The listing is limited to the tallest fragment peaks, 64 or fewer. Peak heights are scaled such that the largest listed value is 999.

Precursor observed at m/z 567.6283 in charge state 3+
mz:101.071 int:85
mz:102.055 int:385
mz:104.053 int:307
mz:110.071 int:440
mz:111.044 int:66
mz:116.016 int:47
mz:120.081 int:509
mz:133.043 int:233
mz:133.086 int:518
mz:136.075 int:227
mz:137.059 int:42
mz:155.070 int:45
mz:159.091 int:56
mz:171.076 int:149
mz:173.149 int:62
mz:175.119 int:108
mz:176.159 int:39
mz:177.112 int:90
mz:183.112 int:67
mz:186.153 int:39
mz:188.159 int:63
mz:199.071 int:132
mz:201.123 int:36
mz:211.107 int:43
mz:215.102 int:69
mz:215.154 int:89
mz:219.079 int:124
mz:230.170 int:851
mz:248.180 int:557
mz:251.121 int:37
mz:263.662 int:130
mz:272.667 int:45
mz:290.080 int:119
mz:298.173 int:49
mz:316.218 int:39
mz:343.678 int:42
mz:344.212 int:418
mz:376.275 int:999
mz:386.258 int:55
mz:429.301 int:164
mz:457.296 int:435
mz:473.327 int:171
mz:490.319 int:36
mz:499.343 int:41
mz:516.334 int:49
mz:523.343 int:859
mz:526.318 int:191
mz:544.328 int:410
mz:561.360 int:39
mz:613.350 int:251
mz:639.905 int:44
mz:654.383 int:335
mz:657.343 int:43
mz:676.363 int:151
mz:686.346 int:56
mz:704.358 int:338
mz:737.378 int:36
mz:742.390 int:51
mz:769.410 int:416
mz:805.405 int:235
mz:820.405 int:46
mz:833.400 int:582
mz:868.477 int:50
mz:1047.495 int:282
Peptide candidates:
* [TMT6plex]-NISC[Carbamidomethyl]EVDMFK[TMT6plex], very strong
PTMs: a TMT 6/10/11-plex tag on the N-terminus, carbamidomethylation on C4 and a TMT 6/10/11-plex tag on K10; Molecular formula: C68[13C]8H123N15[15N]2O22S2; Mass error: -2.8 ppm; Bond coverage: 9 of 9; Taxon: Mus musculus; Precursor neutral mass: 1699.863 Da; Residues the ladder does not order: none
Peak labels:
376.275 → y1
523.343 → y2
654.383 → y3
769.410 → y4
868.477 → y5
344.212 → b1
457.296 → b2
544.328 → b3
704.358 → b4
833.400 → b5
1047.495 → b7
526.318 → b3-H2O
686.346 → b4-H2O
316.218 → a1
429.301 → a2
516.334 → a3
676.363 → a4
805.405 → a5
183.112 → internal IS-H2O
201.123 → internal IS
215.102 → internal VD
290.080 → internal C[Carbamidomethyl]E
102.055 → imm(E)
104.053 → imm(M)
120.081 → imm(F)
133.043 → imm(C(cam))
230.170 → intact tag

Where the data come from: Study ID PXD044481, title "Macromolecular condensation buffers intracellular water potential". Origin (species): Mus musculus. Sample details: material: primary lung fibroblasts; tmt channels: control, hypoosmotic, hyperosmotic, low temperature, high temperature (duplicates) mixed in one run. Digestion: trypsin. Spectra were recorded on Q Exactive using HCD fragmentation.